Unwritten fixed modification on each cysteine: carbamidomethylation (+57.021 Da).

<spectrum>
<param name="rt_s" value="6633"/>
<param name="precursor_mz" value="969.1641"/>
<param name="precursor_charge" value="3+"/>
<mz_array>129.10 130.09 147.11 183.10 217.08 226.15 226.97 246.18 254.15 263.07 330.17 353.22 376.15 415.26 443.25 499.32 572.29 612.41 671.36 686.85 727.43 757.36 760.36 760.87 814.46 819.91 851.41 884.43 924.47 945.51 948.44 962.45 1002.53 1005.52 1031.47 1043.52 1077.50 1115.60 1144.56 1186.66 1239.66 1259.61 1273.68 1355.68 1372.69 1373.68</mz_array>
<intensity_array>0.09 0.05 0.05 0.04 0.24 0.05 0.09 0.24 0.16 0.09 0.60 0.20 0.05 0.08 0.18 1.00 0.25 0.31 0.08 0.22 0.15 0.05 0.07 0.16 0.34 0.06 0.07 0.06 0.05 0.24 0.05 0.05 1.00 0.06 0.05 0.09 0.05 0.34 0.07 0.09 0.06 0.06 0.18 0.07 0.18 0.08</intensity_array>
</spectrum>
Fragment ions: 147.11 y1 +K | 246.18 y2 +V | 499.32 y5 +PGV | 612.41 y6 +L | 727.43 y7 +D | 814.46 y8 +S | 945.51 y9 +M | 1002.53 y10 +G | 1115.60 y11 +L | 1186.66 y12 +A | 1273.68 y13 +S | 217.08 b2 +TD | 330.17 b3 +L | 443.25 b4 +I | 572.29 b5 +E | 671.36 b6 +V | 1043.52 b9 +DKE | 1144.56 b10 +T | 1372.69 b12 +LD | 686.85 b12^2 | 760.36 b13^2 +M(+15.99) | 129.10 y1-H2O | 130.09 y1-NH3 | 1239.66 b11-H2O | 1355.68 b12-NH3 | 851.41 b15-H2O^2 | 415.26 a4 | 254.15 internal-PGV | 263.07 internal-DM(+15.99) | 353.22 internal-PGVV | 376.15 internal-LDM(+15.99)
Candidates: {"TDLIEVDKETLDM(+15.99)LSALGMSDLPGVVK": 0.99}
Explained intensity: 88%
Bonds covered: 20 of 26
Neutral mass: 2904.470 Da

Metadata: The sample was obtained from Solanum lycopersicum. Sample details: strain: Micro-Tom; material: stamens from 10 mm floral buds. Cleavage enzyme: trypsin. Tandem mass spectra were obtained on Q Exactive.